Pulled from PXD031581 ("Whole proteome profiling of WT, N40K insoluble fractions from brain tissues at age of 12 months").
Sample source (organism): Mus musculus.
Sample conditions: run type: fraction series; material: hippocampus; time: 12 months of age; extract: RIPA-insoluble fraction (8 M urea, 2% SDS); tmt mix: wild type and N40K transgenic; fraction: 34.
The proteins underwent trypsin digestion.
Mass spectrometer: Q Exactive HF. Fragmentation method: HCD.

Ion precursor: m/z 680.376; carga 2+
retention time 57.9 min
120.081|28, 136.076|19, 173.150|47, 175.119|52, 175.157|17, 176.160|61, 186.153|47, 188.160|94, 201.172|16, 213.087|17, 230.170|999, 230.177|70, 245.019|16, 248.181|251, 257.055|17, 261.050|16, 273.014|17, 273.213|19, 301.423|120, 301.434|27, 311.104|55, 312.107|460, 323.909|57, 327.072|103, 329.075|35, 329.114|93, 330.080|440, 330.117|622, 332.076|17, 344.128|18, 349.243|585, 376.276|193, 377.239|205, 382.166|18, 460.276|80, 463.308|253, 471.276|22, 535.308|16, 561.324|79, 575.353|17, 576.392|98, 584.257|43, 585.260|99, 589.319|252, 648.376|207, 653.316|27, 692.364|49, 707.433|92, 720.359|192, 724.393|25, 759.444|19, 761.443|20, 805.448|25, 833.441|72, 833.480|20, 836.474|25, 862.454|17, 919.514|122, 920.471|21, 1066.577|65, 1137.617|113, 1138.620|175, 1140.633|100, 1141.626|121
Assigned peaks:
* 376.276 = y1 +K(+229.16)
* 463.308 = y2 +S
* 576.392 = y3 +L
* 707.433 = y4 +M
* 836.474 = y5 +E
* 377.239 = b1 +(+229.16)-F
* 653.316 = b3 +M(+15.99)E
* 919.514 = y6-CH4SO
* 460.276 = b2-CH4SO
* 589.319 = b3-CH4SO
* 720.359 = b4-CH4SO
* 833.441 = b5-CH4SO
* 920.471 = b6-CH4SO
* 349.243 = a1
* 648.376 = prec-CH4SO++
* 120.081 = imm(F)
* 230.170 = intact tag
Call: (+229.16)-FM(+15.99)EMLSK(+229.16)
Estimated confidence: 99%
Other candidates: none
Modifications: a TMT 6/10/11-plex tag on the N-terminus, oxidation on M2 and a TMT 6/10/11-plex tag on K7; Molecular formula: C55[13C]8H104N10[15N]2O16S2; Calculated monoisotopic mass: 1358.7344 Da; Matched intensity: 47%; Bonds covered: 6 of 6; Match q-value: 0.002; Observed mass: 1358.737 Da; Order taken from the database: none